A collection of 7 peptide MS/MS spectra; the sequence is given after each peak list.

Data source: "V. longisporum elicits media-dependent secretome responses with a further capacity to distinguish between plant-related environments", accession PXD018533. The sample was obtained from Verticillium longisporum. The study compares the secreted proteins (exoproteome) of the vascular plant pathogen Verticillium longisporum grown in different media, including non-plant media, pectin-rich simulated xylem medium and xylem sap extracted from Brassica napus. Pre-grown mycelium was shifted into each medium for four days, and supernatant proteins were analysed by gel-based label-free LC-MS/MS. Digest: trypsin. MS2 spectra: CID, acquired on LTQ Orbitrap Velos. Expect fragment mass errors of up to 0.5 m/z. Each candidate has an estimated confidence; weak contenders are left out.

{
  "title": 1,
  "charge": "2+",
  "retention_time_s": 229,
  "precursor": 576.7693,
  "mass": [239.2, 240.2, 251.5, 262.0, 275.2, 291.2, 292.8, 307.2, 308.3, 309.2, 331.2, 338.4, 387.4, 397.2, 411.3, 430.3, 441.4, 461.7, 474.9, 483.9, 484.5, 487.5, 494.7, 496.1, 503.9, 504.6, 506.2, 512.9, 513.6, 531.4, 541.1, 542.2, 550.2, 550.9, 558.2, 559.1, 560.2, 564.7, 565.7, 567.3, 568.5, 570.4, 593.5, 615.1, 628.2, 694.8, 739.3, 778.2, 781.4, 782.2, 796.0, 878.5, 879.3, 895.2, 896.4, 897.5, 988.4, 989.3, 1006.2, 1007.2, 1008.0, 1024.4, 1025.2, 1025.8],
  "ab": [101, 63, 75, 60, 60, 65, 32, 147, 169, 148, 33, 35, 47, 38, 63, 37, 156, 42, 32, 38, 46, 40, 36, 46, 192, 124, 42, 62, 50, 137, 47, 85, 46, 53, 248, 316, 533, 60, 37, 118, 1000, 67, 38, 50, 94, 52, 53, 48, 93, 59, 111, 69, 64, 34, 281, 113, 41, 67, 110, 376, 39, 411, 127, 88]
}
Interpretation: KQDSTSC[Carbamidomethyl]AQK, 98%
Modifications: carbamidomethylation on C7
Stretches of unproven order: S4-T5, C7-A8
Marked peaks: 275.2 is y2, 506.2 is y4, 781.4 is y7, 896.4 is y8, 1024.4 is y9, 560.2 is b5, 1006.2 is b9, 239.2 is b2-18, 542.2 is b5-18, 988.4 is b9-18, 989.3 is b9-17, 503.9 is b9(2+) or y9-18(2+), 568.5 is precursor-17(2+), 782.2 is y7 iso1, 897.5 is y8 iso1, 1025.2 is y9 iso1

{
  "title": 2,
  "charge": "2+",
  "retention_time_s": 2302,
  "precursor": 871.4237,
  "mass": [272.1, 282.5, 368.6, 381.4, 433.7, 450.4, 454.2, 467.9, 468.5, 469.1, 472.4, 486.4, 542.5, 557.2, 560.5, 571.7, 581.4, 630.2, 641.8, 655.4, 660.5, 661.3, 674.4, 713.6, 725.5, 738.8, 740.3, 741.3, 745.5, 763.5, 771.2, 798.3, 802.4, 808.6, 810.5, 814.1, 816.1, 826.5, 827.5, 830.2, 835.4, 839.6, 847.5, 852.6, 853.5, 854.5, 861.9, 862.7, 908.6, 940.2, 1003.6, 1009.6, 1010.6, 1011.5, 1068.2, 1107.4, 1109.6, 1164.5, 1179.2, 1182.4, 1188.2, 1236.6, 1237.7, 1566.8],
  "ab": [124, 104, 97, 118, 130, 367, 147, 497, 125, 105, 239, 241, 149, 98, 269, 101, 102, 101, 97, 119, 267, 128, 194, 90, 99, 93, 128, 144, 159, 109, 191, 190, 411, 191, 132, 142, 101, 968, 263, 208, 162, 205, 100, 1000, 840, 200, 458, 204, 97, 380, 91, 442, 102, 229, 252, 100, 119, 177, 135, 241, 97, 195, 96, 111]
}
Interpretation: ATFSEVTGFGANPTNTK, 90%
Modifications: none
Stretches of unproven order: A1-V6, T7-F9, P13-K17
Marked peaks: 560.5 is y5, 674.4 is y6, 745.5 is y7, 802.4 is y8, 1107.4 is y11, 940.2 is b9, 1182.4 is b12, 1164.5 is b12-18

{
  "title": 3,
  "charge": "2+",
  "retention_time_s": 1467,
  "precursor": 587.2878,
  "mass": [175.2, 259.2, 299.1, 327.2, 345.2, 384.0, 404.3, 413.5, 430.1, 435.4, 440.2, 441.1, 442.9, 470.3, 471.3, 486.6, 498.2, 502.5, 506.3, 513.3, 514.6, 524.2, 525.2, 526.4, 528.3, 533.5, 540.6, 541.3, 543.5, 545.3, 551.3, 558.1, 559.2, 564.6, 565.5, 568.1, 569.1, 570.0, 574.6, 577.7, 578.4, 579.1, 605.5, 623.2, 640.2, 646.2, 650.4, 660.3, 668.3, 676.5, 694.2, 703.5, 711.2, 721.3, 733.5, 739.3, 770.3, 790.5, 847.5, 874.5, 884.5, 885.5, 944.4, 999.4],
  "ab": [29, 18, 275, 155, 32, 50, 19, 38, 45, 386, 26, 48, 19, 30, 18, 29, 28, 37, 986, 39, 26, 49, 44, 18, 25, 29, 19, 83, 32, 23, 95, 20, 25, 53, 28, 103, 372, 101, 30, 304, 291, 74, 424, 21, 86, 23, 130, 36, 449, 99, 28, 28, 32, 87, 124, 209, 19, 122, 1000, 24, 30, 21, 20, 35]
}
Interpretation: YYGGGAVAPYR, 99%
Modifications: none
Stretches of unproven order: P9-Y10
Marked peaks: 175.2 is y1, 435.4 is y3, 506.3 is y4, 605.5 is y5, 676.5 is y6, 733.5 is y7, 790.5 is y8, 847.5 is y9, 327.2 is b2, 441.1 is b4, 498.2 is b5, 569.1 is b6, 668.3 is b7, 739.3 is b8, 999.4 is b10, 551.3 is b6-18, 650.4 is b7-18, 721.3 is b8-18, 299.1 is a2, 470.3 is a5, 541.3 is a6, 640.2 is a7, 578.4 is precursor-18(2+), 570.0 is b6 iso1

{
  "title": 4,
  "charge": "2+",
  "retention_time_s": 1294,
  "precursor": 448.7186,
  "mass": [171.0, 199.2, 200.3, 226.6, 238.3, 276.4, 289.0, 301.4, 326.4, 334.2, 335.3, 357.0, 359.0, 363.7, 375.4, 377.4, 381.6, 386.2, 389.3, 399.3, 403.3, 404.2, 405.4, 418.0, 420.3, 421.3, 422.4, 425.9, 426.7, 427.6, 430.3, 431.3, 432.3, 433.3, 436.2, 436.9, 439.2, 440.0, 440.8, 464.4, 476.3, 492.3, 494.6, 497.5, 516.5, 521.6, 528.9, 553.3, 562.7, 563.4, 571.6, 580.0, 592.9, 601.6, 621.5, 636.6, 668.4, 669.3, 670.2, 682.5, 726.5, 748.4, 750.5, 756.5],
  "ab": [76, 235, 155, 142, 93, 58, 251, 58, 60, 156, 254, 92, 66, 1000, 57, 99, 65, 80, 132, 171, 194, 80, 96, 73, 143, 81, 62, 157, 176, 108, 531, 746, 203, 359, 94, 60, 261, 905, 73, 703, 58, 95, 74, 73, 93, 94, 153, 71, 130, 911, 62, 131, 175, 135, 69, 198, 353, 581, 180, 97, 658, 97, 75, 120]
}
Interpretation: GLYVEC[Carbamidomethyl]R, 95%
Modifications: carbamidomethylation on C6
Stretches of unproven order: C6-R7
Marked peaks: 335.3 is y2, 464.4 is y3, 563.4 is y4, 726.5 is y5, 363.7 is y5(2+), 420.3 is y6(2+), 334.2 is b3, 433.3 is b4, 405.4 is a4, 440.0 is precursor-18(2+)

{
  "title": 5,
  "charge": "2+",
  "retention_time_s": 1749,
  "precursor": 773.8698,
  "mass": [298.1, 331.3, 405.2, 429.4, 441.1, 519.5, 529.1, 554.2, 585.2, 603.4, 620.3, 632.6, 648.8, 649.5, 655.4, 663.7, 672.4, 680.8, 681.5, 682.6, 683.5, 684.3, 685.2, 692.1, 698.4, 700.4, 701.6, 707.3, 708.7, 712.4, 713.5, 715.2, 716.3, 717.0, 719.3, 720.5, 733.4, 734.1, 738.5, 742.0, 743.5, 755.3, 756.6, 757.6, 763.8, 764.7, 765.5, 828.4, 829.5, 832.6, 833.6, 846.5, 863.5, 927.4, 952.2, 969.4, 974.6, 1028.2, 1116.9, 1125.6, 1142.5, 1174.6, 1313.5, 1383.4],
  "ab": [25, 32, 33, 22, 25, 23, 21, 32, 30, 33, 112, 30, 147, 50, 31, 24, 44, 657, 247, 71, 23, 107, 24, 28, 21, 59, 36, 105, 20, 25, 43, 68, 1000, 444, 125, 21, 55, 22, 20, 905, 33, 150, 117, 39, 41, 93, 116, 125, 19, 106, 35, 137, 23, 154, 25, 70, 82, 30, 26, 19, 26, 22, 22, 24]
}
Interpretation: DAPM[Oxidation]FHIVTNGNSK, 99%
Modifications: oxidation on M4
Stretches of unproven order: P3-F5, T9-N10, G11-N12, S13-K14
Marked peaks: 405.2 is y4, 620.3 is y6, 719.3 is y7, 832.6 is y8, 969.4 is y9, 680.8 is y12(2+), 716.3 is y13(2+), 715.2 is b6, 828.4 is b7, 927.4 is b8, 1142.5 is b10, 1313.5 is b12, 603.4 is y6-17, 707.3 is y13-18(2+), 1125.6 is b10-17, 764.7 is precursor-18(2+), 720.5 is y7 iso1, 829.5 is b7 iso1, 833.6 is y8 iso1

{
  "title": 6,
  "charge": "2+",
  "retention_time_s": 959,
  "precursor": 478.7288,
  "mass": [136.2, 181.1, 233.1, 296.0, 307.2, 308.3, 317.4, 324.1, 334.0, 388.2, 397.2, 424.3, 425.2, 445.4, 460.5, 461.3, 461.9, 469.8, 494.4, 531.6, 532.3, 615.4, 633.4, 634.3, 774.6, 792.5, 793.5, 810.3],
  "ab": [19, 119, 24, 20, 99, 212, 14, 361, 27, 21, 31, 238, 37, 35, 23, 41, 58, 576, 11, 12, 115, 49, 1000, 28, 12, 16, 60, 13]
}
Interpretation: YC[Carbamidomethyl]TSGAGIK, 99%
Modifications: carbamidomethylation on C2
Stretches of unproven order: A6-I8
Marked peaks: 388.2 is y4, 445.4 is y5, 532.3 is y6, 633.4 is y7, 793.5 is y8, 324.1 is b2, 425.2 is b3, 810.3 is b8, 615.4 is y7-18, 308.3 is y7-18(2+), 307.2 is b2-17, 296.0 is a2, 469.8 is precursor-18(2+), 634.3 is y7 iso1

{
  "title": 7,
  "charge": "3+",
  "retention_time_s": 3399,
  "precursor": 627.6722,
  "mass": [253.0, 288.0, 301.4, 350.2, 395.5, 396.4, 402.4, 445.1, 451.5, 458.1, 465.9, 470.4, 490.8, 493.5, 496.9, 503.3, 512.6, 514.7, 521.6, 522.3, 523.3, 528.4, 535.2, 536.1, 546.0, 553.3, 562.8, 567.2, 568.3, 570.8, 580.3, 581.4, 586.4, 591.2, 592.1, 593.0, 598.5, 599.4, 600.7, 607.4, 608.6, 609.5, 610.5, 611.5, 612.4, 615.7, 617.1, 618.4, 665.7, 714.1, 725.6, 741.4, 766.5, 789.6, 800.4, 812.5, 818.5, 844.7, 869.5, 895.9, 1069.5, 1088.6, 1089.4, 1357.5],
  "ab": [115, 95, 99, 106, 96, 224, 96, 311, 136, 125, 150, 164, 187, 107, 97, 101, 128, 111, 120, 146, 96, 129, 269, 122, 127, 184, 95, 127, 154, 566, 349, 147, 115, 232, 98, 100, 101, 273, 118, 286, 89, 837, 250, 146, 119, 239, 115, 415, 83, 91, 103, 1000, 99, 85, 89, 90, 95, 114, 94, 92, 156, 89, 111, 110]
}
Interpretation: TAVWADPVTGAAPLVWAR, 90%
Modifications: none
Stretches of unproven order: T1-W4, A5-V8, T9-A11, A12-V15, A17-R18
Marked peaks: 812.5 is y7, 521.6 is y10(2+), 458.1 is b4, 1069.5 is b11, 535.2 is b11(2+), 725.6 is b15(2+), 818.5 is b16(2+), 490.8 is b10-18(2+), 570.8 is y11(2+) or b12(2+), 741.4 is y6 or b7